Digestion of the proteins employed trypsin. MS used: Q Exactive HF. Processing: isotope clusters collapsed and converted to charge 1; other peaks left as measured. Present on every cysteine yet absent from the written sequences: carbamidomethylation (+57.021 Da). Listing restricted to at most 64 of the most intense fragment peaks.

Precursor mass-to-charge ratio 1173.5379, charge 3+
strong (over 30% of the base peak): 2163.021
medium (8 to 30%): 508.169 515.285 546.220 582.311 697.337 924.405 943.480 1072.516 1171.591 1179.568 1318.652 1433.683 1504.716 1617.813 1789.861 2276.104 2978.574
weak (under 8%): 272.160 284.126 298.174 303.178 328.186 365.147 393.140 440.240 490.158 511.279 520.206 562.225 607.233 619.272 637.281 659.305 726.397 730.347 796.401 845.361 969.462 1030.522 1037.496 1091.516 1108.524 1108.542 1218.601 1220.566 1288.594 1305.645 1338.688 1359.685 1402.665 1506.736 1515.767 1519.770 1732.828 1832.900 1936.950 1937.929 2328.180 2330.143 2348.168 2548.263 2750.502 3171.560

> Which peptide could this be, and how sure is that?
DGGYDVSDYTAVLPEFGDLADFVEFVDAAHQR, 0.99

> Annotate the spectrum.
303.178 -> y2; 440.240 -> y3; 511.279 -> y4; 582.311 -> y5; 697.337 -> y6; 796.401 -> y7; 943.480 -> y8; 1072.516 -> y9; 1171.591 -> y10; 1318.652 -> y11; 1433.683 -> y12; 1504.716 -> y13; 1617.813 -> y14; 1732.828 -> y15; 1789.861 -> y16; 1936.950 -> y17; 2163.021 -> y19; 2276.104 -> y20; 393.140 -> b4; 508.169 -> b5; 607.233 -> b6; 1179.568 -> y21-NH3^2; 490.158 -> b5-H2O; 365.147 -> a4; 272.160 -> internal-TAV; 546.220 -> internal-PEFGD; 659.305 -> internal-PEFGDL

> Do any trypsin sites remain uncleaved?
Count: 0.